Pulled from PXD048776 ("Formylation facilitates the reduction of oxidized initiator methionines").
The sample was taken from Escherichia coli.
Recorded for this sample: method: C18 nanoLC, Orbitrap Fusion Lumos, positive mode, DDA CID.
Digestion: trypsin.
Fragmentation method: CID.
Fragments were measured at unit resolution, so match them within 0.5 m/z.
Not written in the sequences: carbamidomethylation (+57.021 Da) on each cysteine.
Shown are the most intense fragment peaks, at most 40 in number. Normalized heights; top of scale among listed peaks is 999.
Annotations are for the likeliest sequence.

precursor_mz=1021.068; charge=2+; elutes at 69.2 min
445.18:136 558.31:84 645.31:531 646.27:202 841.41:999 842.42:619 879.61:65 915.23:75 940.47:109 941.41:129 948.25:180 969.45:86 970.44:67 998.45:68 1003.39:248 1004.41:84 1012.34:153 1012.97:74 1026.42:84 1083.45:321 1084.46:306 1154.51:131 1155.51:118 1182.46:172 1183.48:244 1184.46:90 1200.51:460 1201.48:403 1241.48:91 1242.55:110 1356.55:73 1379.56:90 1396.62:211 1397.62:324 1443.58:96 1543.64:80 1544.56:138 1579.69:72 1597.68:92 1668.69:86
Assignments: 445.18: y4, 558.31: y5 +L, 645.31: y6 +S, 841.41: y8 +PV, 969.45: y9 +Q, 1026.42: y10 +G, 1083.45: y11 +G, 1154.51: y12 +A, 1241.48: y13 +S, 1543.64: y16 +TSN, 879.61: y18^2 +TI, 915.23: y19^2 +A, 1200.51: b13, 1396.62: b15 +PV, 940.47: b10-H2O, 941.41: b10-NH3, 998.45: b11-NH3, 1182.46: b13-H2O, 1183.48: b13-NH3, 1379.56: b15-NH3, 1579.69: b17-NH3, 1012.97: precursor-NH3^2, 646.27: y6+i, 842.42: y8+i, 970.44: y9+i, 1155.51: y12+i, 1184.46: b13-NH3+i, 1201.48: b13+i
Peptide: IVATITSNSAGGQPVSLANLK
P(correct): 0.99
Alternative assignments: none
Monoisotopic mass: 2040.1215 Da | Intensity explained: 75% | Bonds covered: 12 of 20 | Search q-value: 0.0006 | From protein: Tryptophanase (tnaA, Q8XB34) | Location: 191-211 | Protein's organism: Escherichia coli | Measured neutral mass: 2040.121 Da | Termini: one end was not made by the enzyme | Order not fixed by the main ion series: I1-V2, T4-I5, T6-N8, P14-V15, A18-K21